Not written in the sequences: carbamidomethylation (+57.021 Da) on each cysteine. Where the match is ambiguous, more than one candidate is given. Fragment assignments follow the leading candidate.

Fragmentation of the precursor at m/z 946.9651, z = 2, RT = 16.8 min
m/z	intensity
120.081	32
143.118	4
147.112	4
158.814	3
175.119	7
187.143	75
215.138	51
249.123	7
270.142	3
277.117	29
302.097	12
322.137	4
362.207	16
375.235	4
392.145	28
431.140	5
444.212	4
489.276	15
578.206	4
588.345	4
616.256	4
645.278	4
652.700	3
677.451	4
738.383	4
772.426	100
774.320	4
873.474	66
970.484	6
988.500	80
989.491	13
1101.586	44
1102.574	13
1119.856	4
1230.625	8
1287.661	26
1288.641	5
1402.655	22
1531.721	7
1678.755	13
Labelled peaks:
- y1 +R, 175.12
- y3 +SI, 375.24
- y4 +N, 489.28
- y5 +V, 588.35
- y7 +PS, 772.43
- y8 +T, 873.47
- y9 +D, 988.50
- y10 +L, 1101.59
- y11 +E, 1230.63
- y12 +G, 1287.66
- y14 +ED, 1531.72
- b2 +TI, 215.14
- b3 +F, 362.21
- y9-H2O, 970.48
- b6-H2O, 645.28
- b7-H2O, 774.32
- a2, 187.14
- FE-CO internal, 249.12
- FE internal, 277.12
- EDG internal, 302.10
- FED internal, 392.15
- EDGE internal, 431.14
- immonium F, 120.08
Leading candidate: TIFEDGELDTPSVNSIR
Match confidence: firm
Mods: none | Precursor error: -0.4 ppm | Matched intensity: 85% | Observed mass: 1891.916 Da | Order taken from the database: T1-I2, E4-D5, P11-S12, S15-I16

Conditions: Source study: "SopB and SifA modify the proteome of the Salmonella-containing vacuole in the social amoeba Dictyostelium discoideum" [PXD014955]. Species in the dataset: Dictyostelium discoideum and Salmonella enterica subsp. enterica serovar Typhimurium str. 14028S. Recorded for this sample: fraction: gel slice 2. The peptides come from proteins digested with trypsin. MS/MS on Q Exactive, fragmentation by HCD.